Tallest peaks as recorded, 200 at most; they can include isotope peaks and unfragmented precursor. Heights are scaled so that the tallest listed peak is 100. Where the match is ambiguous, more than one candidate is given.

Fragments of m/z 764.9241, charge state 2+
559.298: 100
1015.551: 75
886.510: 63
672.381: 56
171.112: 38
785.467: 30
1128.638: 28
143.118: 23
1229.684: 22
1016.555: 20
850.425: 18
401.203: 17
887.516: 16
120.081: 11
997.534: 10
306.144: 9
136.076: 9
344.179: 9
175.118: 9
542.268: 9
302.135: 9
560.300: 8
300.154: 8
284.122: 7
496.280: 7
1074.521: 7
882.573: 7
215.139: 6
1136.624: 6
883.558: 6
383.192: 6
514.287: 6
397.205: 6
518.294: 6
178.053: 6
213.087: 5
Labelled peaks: 175.118 is y1, 559.298 is y4, 672.381 is y5, 785.467 is y6, 886.510 is y7, 1015.551 is y8, 1128.638 is y9, 1229.684 is y10, 171.112 is b2, 300.154 is b3, 401.203 is b4, 514.287 is b5, 542.268 is y4-NH3, 997.534 is y8-H2O, 383.192 is b4-H2O, 496.280 is b5-H2O, 143.118 is a2, 215.139 is int. TL, 284.122 is int. AET-H2O, 302.135 is int. AET, 344.179 is int. ETL, 560.300 is y4 isotope, 887.516 is y7 isotope, 1016.555 is y8 isotope
Sequences that fit:
- VAETLETLLPTWR [99%]
Modified residues: none
Formula: C70H113N17O21
Theoretical neutral mass: 1527.8297 Da
Error: +2.6 ppm
Share of listed intensity explained: 86%
Source protein: Fido domain-containing protein (RAM_45225, A0A9R0P781)
Location: 80-92
Organism: Amycolatopsis mediterranei
Order taken from the database: V1-A2, P10-W12

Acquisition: Origin (species): Amycolatopsis mediterranei S699. Conditions of this sample: material: cells. Proteolysis: trypsin. The spectra were recorded on Q Exactive.